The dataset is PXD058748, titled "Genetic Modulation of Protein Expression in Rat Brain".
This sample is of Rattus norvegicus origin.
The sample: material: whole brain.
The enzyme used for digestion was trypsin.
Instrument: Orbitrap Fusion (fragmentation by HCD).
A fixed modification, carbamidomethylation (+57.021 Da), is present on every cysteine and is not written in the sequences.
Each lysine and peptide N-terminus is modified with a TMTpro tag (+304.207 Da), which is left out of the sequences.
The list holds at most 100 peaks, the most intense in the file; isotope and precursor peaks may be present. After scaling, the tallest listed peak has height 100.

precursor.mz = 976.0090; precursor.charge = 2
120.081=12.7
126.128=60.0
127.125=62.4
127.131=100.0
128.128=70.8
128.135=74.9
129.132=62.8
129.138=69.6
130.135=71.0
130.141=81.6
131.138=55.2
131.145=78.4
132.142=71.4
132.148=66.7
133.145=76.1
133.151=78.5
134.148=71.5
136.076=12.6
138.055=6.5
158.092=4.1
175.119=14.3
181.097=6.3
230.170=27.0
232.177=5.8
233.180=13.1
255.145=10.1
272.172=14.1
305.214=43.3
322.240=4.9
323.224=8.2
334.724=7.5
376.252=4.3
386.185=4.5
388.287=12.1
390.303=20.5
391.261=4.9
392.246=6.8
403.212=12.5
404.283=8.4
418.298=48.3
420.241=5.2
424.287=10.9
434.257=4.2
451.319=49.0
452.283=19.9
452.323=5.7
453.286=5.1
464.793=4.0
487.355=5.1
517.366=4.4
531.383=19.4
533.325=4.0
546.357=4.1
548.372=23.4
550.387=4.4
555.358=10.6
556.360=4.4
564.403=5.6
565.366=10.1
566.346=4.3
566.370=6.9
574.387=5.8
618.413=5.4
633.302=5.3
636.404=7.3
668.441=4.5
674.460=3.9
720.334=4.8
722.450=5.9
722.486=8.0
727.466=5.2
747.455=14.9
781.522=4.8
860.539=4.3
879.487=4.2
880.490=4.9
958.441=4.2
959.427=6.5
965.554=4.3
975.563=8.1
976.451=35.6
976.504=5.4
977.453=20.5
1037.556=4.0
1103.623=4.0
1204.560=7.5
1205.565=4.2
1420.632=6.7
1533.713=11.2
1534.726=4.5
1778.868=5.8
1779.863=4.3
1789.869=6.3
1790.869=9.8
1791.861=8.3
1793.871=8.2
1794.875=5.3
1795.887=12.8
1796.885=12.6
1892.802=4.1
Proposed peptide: LLSELDQQSTEMPR - 99%
Elemental formula: C76[13C]7H140N20[15N]2O29S
Theoretical neutral mass: 1950.0053 Da
Intensity explained: 72%
Bonds covered: 11 of 13
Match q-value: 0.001
Protein match: Double-stranded RNA-binding protein Staufen homolog 1 (Stau1, Q66HP4)
Residues: 529-542
Residues the ladder does not order: D6-Q7, T10-E11
Peaks accounted for: 175.12: y1 | 272.17: y2 | 403.21: y3 | 633.30: y5 | 720.33: y6 | 1204.56: y10 | 1420.63: y12 | 1533.71: y13 | 418.30: b1 | 531.38: b2 | 618.41: b3 | 747.46: b4 | 860.54: b5 | 1103.62: b7 | 158.09: y1-NH3 | 255.15: y2-NH3 | 386.19: y3-NH3 | 958.44: y8-H2O | 959.43: y8-NH3 | 390.30: a1 | 305.21: whole tag | 126.13: reporter | 127.13: reporter | 127.13: reporter | 128.13: reporter | 128.14: reporter | 129.13: reporter | 129.14: reporter | 130.14: reporter | 130.14: reporter | 131.14: reporter | 131.15: reporter | 132.14: reporter | 132.15: reporter | 133.15: reporter | 133.15: reporter | 134.15: reporter | 1205.57: y10+i | 1534.73: y13+i
Apparently also in the isolation window: FLAENSASVYIK (2+), giving 451.32: y1 | 564.40: y2 | 565.37: b2 | 636.40: b3 | 727.47: y3 | 879.49: b5 | 1037.56: b7